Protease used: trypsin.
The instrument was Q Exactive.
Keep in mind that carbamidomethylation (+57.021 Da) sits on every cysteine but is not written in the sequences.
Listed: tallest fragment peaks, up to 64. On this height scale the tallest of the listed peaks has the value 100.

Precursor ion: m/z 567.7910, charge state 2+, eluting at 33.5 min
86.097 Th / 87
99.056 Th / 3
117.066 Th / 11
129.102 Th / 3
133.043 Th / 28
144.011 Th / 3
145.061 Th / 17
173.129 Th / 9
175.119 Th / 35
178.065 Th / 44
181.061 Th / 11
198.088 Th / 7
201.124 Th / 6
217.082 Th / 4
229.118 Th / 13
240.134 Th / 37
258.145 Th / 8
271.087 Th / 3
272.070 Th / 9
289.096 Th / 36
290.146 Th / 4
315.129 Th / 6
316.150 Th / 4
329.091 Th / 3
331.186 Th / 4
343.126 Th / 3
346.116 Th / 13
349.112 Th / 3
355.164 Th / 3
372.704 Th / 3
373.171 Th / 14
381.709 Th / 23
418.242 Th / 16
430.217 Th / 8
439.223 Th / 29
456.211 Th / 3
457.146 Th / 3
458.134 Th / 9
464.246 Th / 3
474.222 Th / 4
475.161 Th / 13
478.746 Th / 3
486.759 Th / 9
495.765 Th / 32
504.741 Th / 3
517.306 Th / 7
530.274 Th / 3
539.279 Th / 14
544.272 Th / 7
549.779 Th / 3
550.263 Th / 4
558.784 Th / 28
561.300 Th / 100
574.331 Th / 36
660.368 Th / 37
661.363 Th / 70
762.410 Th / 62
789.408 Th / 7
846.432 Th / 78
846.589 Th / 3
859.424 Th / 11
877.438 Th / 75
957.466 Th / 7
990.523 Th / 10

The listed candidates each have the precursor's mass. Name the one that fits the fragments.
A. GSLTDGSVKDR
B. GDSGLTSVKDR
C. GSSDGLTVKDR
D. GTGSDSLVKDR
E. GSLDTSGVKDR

The peptide is GSLDTSGVKDR (E).

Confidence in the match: 99%
Peak assignments: 175.119 y1; 290.146 y2; 418.242 y3; 517.306 y4; 574.331 y5; 661.363 y6; 331.186 y6^2; 762.410 y7; 381.709 y7^2; 877.438 y8; 439.223 y8^2; 990.523 y9; 495.765 y9^2; 539.279 y10^2; 145.061 b2; 258.145 b3; 373.171 b4; 474.222 b5; 372.704 y7-H2O^2; 859.424 y8-H2O; 430.217 y8-H2O^2; 486.759 y9-H2O^2; 530.274 y10-H2O^2; 240.134 b3-H2O; 355.164 b4-H2O; 456.211 b5-H2O; 117.066 a2; 558.784 p-H2O^2; 173.129 int SL-CO; 201.124 int SL; 217.082 int DT; 229.118 int LD; 316.150 int SLD; 86.097 imm(L/I)
Another precursor seems to contribute: CQGEVPSTTR/2 at m/z 567.76, with 289.096 b2; 346.116 b3; 464.246 y4; 475.161 b4; 561.300 y5; 660.368 y6; 789.408 y7; 846.432 y8